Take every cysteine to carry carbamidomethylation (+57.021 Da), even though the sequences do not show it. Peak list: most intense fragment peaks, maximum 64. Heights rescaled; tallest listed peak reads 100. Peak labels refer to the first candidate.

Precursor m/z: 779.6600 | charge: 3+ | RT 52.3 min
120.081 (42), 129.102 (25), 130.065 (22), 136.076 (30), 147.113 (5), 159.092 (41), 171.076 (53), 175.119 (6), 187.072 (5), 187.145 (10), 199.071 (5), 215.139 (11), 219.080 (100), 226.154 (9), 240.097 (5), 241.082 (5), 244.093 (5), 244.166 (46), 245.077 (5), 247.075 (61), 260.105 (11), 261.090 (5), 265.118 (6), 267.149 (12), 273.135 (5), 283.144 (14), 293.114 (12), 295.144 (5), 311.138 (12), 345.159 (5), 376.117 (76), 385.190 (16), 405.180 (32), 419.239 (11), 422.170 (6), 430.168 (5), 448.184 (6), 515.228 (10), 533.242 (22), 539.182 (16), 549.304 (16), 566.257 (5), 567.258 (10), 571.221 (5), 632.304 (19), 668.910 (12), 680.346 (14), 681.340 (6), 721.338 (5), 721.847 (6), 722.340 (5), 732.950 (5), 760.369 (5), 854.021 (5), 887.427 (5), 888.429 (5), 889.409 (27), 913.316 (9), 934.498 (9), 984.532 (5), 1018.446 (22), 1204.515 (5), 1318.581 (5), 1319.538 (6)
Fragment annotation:
- a2, 219.080
- b3, 376.117
- b2, 247.075
- y2, 244.166
- imm F, 120.081
- imm W, 159.092
- imm Y, 136.076
- y7, 889.409
- y1-H2O, 129.102
- y4, 533.242
- y8, 1018.446
- y5, 632.304
- b4, 539.182
- int(YF-CO), 283.144
- int(YF), 311.138
- int(EY), 293.114
- int(FF-CO), 267.149
- y4-H2O, 515.228
- y2-H2O, 226.154
- int(FGEN), 448.184
- int(EY-CO), 265.118
- y1, 147.113
- y9, 1204.515
- y6, 760.369
- int(EN), 244.093
- int(MEYF), 571.221
- int(GE), 187.072
- int(ME), 261.090
- int(FF), 295.144
- y10, 1318.581
Peptide candidates:
1. DMEYFFGENWEEQVQ[Deamidated]CPK (0.90)
Modified residues: deamidation on Q15
Formula: C104H141N23O35S2
Precursor mass error: +7.7 ppm
Bonds covered: 12 of 17
Protein: Heme oxygenase 2 (HMOX2, P30519)
Stretches of unproven order: D1-M2, F5-E8, Q15-C16

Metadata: The specimen is from Homo sapiens. The digesting enzyme was trypsin. Spectra were acquired by HCD fragmentation.